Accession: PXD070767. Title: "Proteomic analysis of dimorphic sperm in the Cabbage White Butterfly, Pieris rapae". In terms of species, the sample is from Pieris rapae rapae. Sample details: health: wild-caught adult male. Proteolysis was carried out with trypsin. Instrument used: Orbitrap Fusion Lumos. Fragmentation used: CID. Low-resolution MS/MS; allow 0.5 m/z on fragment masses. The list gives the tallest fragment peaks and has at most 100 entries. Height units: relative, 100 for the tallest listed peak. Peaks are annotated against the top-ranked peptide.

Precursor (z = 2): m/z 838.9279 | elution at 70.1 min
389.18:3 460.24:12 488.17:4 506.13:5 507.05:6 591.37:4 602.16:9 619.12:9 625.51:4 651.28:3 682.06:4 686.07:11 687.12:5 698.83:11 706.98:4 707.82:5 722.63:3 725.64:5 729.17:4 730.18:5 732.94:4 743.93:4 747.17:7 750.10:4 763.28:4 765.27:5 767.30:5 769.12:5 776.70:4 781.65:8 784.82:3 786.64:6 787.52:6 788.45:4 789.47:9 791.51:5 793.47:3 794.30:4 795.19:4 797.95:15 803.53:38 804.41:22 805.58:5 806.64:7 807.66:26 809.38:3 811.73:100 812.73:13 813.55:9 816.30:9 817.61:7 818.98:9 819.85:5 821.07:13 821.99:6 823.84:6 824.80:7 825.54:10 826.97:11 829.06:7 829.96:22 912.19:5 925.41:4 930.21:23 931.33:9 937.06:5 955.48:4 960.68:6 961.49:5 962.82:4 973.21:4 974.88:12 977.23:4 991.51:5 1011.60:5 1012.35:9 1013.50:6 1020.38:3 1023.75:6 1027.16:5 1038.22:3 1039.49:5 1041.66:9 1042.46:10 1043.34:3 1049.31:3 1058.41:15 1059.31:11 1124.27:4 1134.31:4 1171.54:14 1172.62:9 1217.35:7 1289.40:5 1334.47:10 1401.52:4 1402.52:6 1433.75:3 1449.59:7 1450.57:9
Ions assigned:
y(3)	389.18
y(4)	460.24
b(4)-H2O	488.17
b(4)	506.13
b(5)-NH3	602.16
b(5)	619.12
b(6)-H2O	729.17
b(6)-NH3	730.18
b(6)	747.17
y(13)++	781.65
y(7)	816.30
p-H2O++	829.96
y(8)	930.21
y(8) isotope	931.33
b(8)-NH3	973.21
y(9)	1058.41
y(9) isotope	1059.31
y(10)	1171.54
y(10) isotope	1172.62
b(10)	1217.35
y(11)	1334.47
b(12)	1401.52
y(12)	1449.59
Best hit: NIDYLQNENIALEK
Probability: 99%
Calculated mass: 1675.8417 Da | Backbone bonds with an ion: 10 of 13 | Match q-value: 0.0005